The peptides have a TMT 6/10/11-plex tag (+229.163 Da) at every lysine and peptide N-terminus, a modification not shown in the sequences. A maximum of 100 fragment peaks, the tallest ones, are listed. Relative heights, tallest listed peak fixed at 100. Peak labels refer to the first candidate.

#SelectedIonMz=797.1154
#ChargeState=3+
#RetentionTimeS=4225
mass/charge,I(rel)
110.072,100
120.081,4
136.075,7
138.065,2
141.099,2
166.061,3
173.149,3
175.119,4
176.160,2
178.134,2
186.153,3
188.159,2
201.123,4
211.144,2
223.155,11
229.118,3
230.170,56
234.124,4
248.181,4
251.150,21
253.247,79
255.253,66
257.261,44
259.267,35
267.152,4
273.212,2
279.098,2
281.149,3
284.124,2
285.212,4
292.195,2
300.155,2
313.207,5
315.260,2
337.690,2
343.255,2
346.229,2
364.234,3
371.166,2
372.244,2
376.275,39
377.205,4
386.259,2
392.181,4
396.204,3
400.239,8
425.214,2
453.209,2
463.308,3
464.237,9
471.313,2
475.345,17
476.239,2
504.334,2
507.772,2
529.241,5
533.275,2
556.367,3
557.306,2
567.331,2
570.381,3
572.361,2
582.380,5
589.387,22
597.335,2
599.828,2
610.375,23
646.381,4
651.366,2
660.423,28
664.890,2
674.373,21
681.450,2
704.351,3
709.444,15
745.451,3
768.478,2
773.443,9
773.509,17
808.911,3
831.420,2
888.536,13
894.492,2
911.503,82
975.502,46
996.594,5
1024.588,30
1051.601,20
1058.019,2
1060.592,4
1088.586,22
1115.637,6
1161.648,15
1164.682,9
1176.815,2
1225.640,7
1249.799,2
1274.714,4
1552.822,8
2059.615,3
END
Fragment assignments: immonium H (110.072); immonium Y (136.075); cleaved tag (230.170); internal DIA (300.155); internal LHL (364.234); y(1) (376.275); b(1) (377.205); internal LYD (392.181); b(2)-CH4SO (400.239); internal SDLH (453.209); b(2) (464.237); y(2) (475.345); internal HLYD (529.241); y(3)-NH3 (572.361); y(3) (589.387); b(4)-CH4SO (610.375); a(4) (646.381); y(4) (660.423); b(4) (674.373); b(5)-CH4SO (709.444); a(5) (745.451); b(5) (773.443); y(5) (773.509); b(12)++ (808.911); y(6) (888.536); b(7)-CH4SO (911.503); b(7) (975.502); b(8)-CH4SO (1024.588); y(7) (1051.601); a(8) (1060.592); b(8) (1088.586); b(9)-CH4SO (1161.648); y(8) (1164.682); b(9) (1225.640); b(12)-CH4SO (1552.822)
Hits:
1. M(ox)SPLVSDLHLYDIANVK (prob. 0.99)
Formula: C102[13C]8H179N23[15N]2O31S
Error: +4.8 ppm
Bond coverage: 14 of 16
Precursor neutral mass: 2388.324 Da

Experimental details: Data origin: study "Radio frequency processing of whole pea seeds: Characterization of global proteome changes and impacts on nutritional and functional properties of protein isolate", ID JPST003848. organism=Lathyrus oleraceus subsp. oleraceus. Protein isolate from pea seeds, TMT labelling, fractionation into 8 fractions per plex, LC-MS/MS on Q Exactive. Sample details: material: seed protein isolate. The sample was digested using trypsin. Run on Q Exactive.